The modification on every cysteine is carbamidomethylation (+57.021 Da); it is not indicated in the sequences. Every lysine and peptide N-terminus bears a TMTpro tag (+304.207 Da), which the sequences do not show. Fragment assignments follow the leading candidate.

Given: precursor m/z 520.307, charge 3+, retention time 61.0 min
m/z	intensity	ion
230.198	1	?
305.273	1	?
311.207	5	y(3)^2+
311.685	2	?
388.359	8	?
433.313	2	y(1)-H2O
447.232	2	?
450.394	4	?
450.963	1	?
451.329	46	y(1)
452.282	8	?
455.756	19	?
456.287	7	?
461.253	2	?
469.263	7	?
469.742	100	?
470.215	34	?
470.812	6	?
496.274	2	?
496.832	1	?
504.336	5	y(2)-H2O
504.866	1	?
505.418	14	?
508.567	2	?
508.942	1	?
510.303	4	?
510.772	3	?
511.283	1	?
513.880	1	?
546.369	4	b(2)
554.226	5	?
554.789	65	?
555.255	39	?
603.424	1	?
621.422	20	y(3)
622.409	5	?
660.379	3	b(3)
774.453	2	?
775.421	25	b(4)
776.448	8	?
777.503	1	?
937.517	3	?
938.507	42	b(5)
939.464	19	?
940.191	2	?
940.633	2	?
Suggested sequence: QINDYVAK [confident]
PTMs: only the fixed ones
Molecular formula: C58[13C]14H117N13[15N]4O20
Monoisotopic mass: 1557.9012 Da
Matched intensity: 28%
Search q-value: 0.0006
Precursor neutral mass: 1557.899 Da
Order not fixed by the main ion series: Q1-I2, V6-A7

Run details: The sample is from Macaca mulatta. Peptides were generated by digestion with trypsin. Instrument used: Orbitrap Fusion.